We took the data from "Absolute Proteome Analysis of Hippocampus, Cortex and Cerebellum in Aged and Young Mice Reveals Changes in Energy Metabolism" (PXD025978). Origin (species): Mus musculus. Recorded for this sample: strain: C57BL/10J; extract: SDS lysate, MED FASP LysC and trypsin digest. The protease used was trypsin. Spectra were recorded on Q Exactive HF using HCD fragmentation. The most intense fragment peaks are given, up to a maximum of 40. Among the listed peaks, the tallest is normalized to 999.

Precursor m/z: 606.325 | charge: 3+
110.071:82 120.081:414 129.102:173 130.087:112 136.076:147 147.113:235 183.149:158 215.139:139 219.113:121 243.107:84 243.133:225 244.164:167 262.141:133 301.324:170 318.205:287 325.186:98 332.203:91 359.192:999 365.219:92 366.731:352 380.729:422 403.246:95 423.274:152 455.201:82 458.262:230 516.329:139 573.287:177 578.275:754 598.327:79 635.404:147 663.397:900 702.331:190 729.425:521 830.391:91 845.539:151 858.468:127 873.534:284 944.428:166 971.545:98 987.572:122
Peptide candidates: {"FVRLFPLNQEDVPDK": "99%"}
Calculated mass: 1815.9519 Da; Cleavages seen: 12 of 14; Measured neutral mass: 1815.953 Da
Fragment assignments: 147.113 -> y1, 262.141 -> y2, 359.192 -> y3, 458.262 -> y4, 573.287 -> y5, 702.331 -> y6, 830.391 -> y7, 944.428 -> y8, 403.246 -> b3, 516.329 -> b4, 663.397 -> b5, 332.203 -> b5^2, 380.729 -> b6^2, 873.534 -> b7, 987.572 -> b8, 129.102 -> y1-H2O, 130.087 -> y1-NH3, 635.404 -> a5, 845.539 -> a7, 243.107 -> internal NQ, 325.186 -> internal PLN, 120.081 -> immonium F